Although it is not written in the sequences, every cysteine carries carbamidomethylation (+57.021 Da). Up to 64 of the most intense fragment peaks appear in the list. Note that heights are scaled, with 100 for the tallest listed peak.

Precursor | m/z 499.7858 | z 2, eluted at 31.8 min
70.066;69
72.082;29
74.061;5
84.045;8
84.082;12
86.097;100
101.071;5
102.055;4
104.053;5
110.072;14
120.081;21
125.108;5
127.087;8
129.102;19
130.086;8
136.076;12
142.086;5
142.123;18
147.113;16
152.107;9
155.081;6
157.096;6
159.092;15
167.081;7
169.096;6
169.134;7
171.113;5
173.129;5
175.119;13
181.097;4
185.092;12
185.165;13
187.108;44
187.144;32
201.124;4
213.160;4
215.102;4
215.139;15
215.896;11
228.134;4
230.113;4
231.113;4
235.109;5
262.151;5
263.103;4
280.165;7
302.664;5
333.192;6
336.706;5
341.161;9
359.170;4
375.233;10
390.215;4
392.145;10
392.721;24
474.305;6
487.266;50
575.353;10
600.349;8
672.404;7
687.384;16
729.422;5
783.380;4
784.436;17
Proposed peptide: LTPSLPGWK
Certainty: confident
Modifications: none; Elemental formula: C48H75N11O12; Mass error: -2.6 ppm; Share of listed intensity explained: 58%; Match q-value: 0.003; Observed mass: 997.557 Da
Annotation:
- 147.113: y1
- 333.192: y2
- 390.215: y3
- 487.266: y4
- 600.349: y5
- 687.384: y6
- 784.436: y7
- 392.721: y7^2
- 215.139: b2
- 129.102: y1-H2O
- 130.086: y1-NH3
- 187.144: a2
- 127.087: internal PG-CO
- 155.081: internal PG
- 157.096: internal PS-CO
- 167.081: internal PS-H2O
- 173.129: internal SL-CO
- 185.092: internal PS
- 201.124: internal SL
- 341.161: internal PGW
- 70.066: immonium P
- 74.061: immonium T
- 84.082: immonium K-NH3
- 86.097: immonium L/I
- 159.092: immonium W

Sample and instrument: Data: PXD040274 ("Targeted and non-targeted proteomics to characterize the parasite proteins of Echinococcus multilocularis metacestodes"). The sample derives from Echinococcus multilocularis. Sample conditions: material: metacestode vesicle tissue; method: nanoLC C18, Q Exactive, data-dependent label-free. Protein cleavage by trypsin. Fragmented by HCD.